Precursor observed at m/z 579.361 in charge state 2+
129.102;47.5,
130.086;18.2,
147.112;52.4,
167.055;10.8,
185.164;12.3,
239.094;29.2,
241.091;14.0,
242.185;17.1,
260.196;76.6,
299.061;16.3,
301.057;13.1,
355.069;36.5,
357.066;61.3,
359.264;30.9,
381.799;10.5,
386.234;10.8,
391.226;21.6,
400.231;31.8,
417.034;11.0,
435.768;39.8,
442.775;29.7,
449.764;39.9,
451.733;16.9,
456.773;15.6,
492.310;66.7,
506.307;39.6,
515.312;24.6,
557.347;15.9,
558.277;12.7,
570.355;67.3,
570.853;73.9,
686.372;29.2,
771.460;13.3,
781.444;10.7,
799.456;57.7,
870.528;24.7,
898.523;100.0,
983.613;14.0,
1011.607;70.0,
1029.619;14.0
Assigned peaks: 129.102 = y1-18, 130.086 = y1-17, 147.112 = y1, 242.185 = y2-18, 260.196 = y2, 359.264 = y3, 391.226 = b6-18(2+), 400.231 = b6(2+), 449.764 = b7(2+), 506.307 = b8(2+), 558.277 = b4, 570.355 = precursor-18(2+), 570.853 = precursor-18(2+)+i, 686.372 = b5, 771.460 = a6, 781.444 = b6-18, 799.456 = b6, 870.528 = a7, 898.523 = b7, 983.613 = a8, 1011.607 = b8
Interpretation: TRWNKIVLK [almost certain, 99%]
PTMs: none
Formula: C54H92N16O12
Intensity explained: 65%
Bonds covered: 5 of 8
From protein: Ubiquitin-like protein 5 (UBL5, Q9BZL1)
Position in protein: 37-45
Stretches of unproven order: T1-N4

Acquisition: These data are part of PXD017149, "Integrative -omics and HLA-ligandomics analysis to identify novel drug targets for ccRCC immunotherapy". Species of origin: Homo sapiens. Sample details: material: tumor tissue; clinical group: clear cell renal cell carcinoma; extract: HLA class I peptides (W6/32 immunoprecipitation). Digestion: none; peptides measured without protease treatment. Fragmentation was carried out by HCD, with LTQ Orbitrap as the instrument.